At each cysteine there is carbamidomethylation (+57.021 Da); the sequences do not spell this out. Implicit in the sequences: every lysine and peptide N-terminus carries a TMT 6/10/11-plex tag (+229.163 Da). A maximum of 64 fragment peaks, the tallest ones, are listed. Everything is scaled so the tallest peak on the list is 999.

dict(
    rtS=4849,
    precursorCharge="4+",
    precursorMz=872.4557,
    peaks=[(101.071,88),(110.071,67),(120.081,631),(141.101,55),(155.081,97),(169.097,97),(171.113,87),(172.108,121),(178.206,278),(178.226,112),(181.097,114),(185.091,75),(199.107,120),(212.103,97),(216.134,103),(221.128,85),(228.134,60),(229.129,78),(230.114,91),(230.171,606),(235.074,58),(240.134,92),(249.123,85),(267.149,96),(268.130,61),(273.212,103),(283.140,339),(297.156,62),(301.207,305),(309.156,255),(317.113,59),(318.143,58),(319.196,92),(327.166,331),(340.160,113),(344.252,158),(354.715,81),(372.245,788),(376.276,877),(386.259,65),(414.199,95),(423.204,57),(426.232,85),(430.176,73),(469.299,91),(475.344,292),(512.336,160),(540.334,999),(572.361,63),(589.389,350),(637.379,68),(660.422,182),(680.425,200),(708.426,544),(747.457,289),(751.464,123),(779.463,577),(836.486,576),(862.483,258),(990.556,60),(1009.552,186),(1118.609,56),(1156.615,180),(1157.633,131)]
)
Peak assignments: 376.28 y_1 +K | 475.34 y_2 +V | 589.39 y_3 +N | 660.42 y_4 +A | 747.46 y_5 +S | 862.48 y_6 +D | 1009.55 y_7 +F | 1156.62 y_8 +F | 301.21 b_1 +A | 372.25 b_2 +A | 469.30 b_3 +P | 540.33 b_4 +A | 708.43 b_6 +PA | 779.46 b_7 +A | 836.49 b_8 +G | 990.56 b_10 +PG | 1118.61 b_11 +Q | 572.36 y_3-NH3 | 273.21 a_1 | 344.25 a_2 | 512.34 a_4 | 680.43 a_6 | 751.46 a_7 | 141.10 int(AP-CO) | 155.08 int(GP) | 169.10 int(AP) | 171.11 int(PT-CO) | 181.10 int(PT-H2O) | 185.09 int(SP) | 199.11 int(PT) | 212.10 int(GPG) | 221.13 int(FT-CO) | 228.13 int(QV) | 230.11 int(TQ) | 235.07 int(M(ox)S) | 240.13 int(APA) | 249.12 int(FT) | 283.14 int(PGQ) | 297.16 int(PAAG) | 309.16 int(PTQ-H2O) | 327.17 int(PTQ) | 340.16 int(GPGQ) | 414.20 int(SPTQ) | 426.23 int(PTQV) | 430.18 int(PGQM(ox)) | 101.07 immonium Q | 120.08 immonium F | 230.17 cleaved tag
Possible peptides:
  AAPAPAAGPGQM(ox)SFTFASPTQVFFDSANVK: probable, 85%
Theoretical neutral mass: 3485.7695 Da | Precursor mass error: +6.9 ppm | Intensity explained: 88% | Protein: ATP synthase F(1) complex subunit delta, mitochondrial (Atp5f1d, Q9D3D9) | Protein positions: 27-56 | Protein's organism: Mus musculus | Precursor neutral mass: 3485.794 Da | Residues the ladder does not order: P5-A6, P9-G10, M12-V22

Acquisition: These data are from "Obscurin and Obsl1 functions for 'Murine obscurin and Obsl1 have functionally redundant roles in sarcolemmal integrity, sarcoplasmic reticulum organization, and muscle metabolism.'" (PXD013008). Species: Mus musculus. Experimental condition: run type: fraction series; material: tibialis anterior muscle. Protein digestion was performed with trypsin. The instrument in this experiment was LTQ Orbitrap Elite; ions were fragmented by HCD.